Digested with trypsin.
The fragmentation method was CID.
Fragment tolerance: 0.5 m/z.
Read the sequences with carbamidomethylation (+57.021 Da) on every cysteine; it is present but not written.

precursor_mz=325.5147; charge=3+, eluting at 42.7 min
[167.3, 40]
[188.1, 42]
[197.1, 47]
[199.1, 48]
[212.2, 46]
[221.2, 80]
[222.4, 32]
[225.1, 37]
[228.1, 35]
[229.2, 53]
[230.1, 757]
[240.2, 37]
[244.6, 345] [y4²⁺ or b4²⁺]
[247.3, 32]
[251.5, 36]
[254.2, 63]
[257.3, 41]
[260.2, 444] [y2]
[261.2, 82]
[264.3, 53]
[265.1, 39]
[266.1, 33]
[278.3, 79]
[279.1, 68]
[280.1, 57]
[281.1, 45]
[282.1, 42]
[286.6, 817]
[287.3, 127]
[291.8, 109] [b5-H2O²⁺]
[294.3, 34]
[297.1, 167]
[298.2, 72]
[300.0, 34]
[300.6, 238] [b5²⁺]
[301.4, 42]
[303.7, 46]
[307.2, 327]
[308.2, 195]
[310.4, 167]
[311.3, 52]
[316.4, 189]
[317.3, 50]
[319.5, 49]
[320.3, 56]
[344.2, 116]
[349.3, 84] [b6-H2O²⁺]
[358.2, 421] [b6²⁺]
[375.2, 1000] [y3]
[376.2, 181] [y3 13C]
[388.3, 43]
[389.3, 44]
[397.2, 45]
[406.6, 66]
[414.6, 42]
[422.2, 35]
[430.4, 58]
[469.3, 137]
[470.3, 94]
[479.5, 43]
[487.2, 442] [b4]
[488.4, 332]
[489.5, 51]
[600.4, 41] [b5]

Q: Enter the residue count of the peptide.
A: A total of 8 residues.

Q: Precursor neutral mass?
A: The m/z less the proton mass (1.00728), all multiplied by 3, is 973.522 Da.

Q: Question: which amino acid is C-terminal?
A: K, lysine.

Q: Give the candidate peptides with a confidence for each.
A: YHSVLDLK (0.99)